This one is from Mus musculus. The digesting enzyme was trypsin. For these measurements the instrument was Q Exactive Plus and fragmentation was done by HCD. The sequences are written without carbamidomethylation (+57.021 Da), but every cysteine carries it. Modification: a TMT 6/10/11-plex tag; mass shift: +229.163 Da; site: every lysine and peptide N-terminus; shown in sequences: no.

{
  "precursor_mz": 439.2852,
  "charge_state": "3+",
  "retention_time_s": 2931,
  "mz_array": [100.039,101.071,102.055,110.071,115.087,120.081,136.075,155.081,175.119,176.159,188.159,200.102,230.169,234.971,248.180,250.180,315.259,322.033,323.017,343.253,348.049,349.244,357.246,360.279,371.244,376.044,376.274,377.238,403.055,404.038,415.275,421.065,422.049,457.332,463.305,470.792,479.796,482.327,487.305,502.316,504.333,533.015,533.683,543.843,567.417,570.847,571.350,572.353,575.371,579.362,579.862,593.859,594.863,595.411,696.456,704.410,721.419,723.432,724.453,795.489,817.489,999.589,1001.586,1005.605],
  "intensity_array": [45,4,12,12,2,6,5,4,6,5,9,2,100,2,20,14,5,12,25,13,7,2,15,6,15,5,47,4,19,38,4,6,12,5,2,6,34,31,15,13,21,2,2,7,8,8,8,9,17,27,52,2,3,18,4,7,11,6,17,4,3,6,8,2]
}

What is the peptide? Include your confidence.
{"LRLEAQK": "99%"}

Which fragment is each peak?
{"immonium Q": 101.071, "immonium E": 102.055, "cleaved tag": 230.169, "b2++": 250.180, "a1+": 315.259, "b1+": 343.253, "b4++": 371.244, "y1+": 376.274, "b6++": 470.792, "b2-NH3+": 482.327, "y6++": 487.305, "y2+": 504.333, "y3+": 575.371, "b3-NH3+": 595.411, "y4+": 704.410, "b4-NH3+": 724.453, "b5-NH3+": 795.489, "y5+": 817.489}

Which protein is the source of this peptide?
Formin-binding protein 1 (Fnbp1, Q80TY0), residues 467 to 473.